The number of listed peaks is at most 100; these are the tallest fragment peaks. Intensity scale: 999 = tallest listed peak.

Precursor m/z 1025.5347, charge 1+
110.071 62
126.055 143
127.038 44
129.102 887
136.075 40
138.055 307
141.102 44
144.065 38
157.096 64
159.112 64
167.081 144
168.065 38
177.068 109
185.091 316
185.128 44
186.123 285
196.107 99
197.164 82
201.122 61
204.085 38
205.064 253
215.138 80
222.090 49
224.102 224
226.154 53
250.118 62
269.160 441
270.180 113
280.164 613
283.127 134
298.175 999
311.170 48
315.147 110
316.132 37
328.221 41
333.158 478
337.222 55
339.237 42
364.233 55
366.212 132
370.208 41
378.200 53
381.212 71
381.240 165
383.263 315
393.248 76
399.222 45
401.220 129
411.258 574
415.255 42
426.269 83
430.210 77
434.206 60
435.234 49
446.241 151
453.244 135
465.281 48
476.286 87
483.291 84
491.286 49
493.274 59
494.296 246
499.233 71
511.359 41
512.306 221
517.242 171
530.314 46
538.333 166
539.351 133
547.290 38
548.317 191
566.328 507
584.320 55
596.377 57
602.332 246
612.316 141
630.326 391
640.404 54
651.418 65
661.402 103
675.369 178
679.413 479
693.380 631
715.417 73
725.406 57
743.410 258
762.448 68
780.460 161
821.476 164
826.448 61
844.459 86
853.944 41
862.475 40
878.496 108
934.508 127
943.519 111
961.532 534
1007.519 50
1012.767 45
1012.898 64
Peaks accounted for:
- y2 +TY, 283.127
- y6, 693.380
- y7 +K, 821.476
- y8 +G, 878.496
- b2 +M(ox)G, 205.064
- b3 +K, 333.158
- b4 +P, 430.210
- b5 +S, 517.242
- b6 +I, 630.326
- b7 +L, 743.410
- b8 +T, 844.459
- y3-H2O, 378.200
- y4-H2O, 491.286
- y6-H2O, 675.369
- b3-CH4SO, 269.160
- b4-CH4SO, 366.212
- b5-CH4SO, 453.244
- b5-H2O, 499.233
- b6-CH4SO, 566.328
- b6-H2O, 612.316
- b7-CH4SO, 679.413
- b7-H2O, 725.406
- b8-CH4SO, 780.460
- b8-H2O, 826.448
- a2, 177.068
- a6, 602.332
- a7, 715.417
- precursor-CH4SO, 961.532
- precursor-H2O, 1007.519
- int PSI-H2O, 280.164
- int PSI, 298.175
- int ILT, 328.221
- int GKPS, 370.208
- int PSIL, 411.258
- int SILT, 415.255
- int KPSI, 426.269
- int PSILT, 512.306
- imm(Y), 136.075
First choice: M(ox)GKPSILTY
Conf.: 0.99
Calculated monoisotopic mass: 1024.5263 Da | Precursor error: +1.1 ppm | Explained intensity: 57% | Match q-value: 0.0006 | Precursor neutral mass: 1024.527 Da

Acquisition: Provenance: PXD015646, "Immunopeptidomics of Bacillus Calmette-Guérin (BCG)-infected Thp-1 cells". Recorded for this sample: organism: Homo sapiens infected with Mycobacterium bovis BCG; strain: THP-1; material: macrophage-like cells (PMA-differentiated); treatment: infection with BCG-GFP; extract: HLA class I-bound peptides (W6/32 immunoprecipitation); fraction: pooled even HPLC fractions. Protease: none. Measurements were performed with Orbitrap Fusion Lumos as the instrument.